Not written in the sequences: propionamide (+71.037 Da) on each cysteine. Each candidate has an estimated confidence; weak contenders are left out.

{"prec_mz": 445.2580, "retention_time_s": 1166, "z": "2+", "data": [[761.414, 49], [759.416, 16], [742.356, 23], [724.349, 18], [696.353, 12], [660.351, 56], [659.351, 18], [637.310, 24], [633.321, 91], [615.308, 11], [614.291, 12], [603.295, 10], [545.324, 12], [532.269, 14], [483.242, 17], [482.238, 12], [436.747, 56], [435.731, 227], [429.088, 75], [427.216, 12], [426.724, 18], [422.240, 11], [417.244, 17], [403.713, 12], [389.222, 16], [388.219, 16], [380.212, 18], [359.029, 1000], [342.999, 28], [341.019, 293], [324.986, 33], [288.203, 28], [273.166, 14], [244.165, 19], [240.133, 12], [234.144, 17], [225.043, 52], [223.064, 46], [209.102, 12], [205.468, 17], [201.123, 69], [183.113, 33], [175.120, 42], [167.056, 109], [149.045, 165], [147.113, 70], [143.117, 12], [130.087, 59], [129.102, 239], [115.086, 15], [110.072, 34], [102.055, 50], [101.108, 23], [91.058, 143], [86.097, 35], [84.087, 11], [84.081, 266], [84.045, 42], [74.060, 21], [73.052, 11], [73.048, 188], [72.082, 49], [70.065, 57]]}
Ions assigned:
m/z 175.120: y1 +R
m/z 288.203: y2 +L
m/z 417.244: y3 +E
m/z 532.269: y4 +D
m/z 633.321: y5 +T
m/z 761.414: y6 +K
m/z 615.308: y5-H2O
m/z 101.108: a1
m/z 436.747: parent-NH3++
m/z 74.060: imm. T
m/z 84.045: imm. E-H2O
m/z 84.081: imm. K-NH3
m/z 86.097: imm. L/I
m/z 102.055: imm. E
Suggested sequence: KKTDELR, very likely
Molecular formula: C37H68N12O13 | Theoretical neutral mass: 888.5029 Da | Precursor error: -1.6 ppm | Explained intensity: 18% | Bonds covered: 6 of 6 | Protein match: Protein DEK (DEK, P35659) | Taxon: Homo sapiens

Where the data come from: Sample from Homo sapiens. Sample details: material: anti-Flag immunoprecipitate from whole-cell lysate; extract: Flag affinity pull-down, SDS-PAGE gel bands. Peptides were generated by digestion with trypsin. The mass spectrometer used was Q Exactive HF, with HCD as the fragmentation method.